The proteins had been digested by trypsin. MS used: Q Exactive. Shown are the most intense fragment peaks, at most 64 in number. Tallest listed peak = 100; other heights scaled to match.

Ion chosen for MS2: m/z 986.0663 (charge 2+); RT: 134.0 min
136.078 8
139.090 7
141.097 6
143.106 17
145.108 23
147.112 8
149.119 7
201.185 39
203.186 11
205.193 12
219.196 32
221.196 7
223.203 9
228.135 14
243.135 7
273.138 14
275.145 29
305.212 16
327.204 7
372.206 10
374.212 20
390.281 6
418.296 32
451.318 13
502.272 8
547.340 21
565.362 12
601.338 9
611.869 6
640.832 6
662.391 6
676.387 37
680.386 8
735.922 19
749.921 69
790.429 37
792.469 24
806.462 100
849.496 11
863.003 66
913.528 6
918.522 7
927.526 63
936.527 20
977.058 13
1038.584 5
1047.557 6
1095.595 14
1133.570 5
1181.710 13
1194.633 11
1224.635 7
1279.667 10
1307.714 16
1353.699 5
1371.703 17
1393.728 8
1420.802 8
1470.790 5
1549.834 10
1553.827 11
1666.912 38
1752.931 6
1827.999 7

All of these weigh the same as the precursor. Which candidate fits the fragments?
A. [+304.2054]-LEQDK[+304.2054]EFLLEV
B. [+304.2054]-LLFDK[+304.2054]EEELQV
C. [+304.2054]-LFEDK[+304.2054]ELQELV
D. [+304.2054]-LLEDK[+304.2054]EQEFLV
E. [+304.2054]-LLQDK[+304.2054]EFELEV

A, namely [+304.2054]-LEQDK[+304.2054]EFLLEV. In terms of matched b and y ions, the counts are 11 for A, 3 for B, 5 for C, 3 for D and 5 for E.

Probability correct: 0.99
Explained peaks:
m/z 243.135: internal LE
m/z 305.212: intact tag
m/z 418.296: b1
m/z 547.340: b2
m/z 611.869: b5++
m/z 676.387: b6++
m/z 749.921: b7++
m/z 790.429: b4
m/z 806.462: b8++
m/z 863.003: b9++
m/z 918.522: b10-H2O++
m/z 927.526: b10++
m/z 977.058: precursor-H2O++
m/z 1181.710: y7
m/z 1553.827: y10